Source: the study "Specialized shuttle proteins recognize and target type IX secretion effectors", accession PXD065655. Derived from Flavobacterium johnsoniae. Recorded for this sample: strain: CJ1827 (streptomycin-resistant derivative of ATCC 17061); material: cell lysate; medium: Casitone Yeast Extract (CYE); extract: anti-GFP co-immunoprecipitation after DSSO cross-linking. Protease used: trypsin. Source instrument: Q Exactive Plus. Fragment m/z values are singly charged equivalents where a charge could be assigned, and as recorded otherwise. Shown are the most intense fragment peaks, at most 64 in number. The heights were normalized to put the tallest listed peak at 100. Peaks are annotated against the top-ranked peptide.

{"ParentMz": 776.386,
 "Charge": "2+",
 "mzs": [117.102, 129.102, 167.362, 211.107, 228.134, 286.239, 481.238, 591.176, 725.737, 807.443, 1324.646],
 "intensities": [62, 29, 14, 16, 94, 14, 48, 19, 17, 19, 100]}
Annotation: y4 at 481.238; y7 +NVI at 807.443; y12 at 1324.646; b2 +VQ at 228.134; y1-H2O at 129.102; b2-NH3 at 211.107
Leading candidate: VQSDESVNVIYNGK [possible, 60%]
Measured neutral mass: 1550.757 Da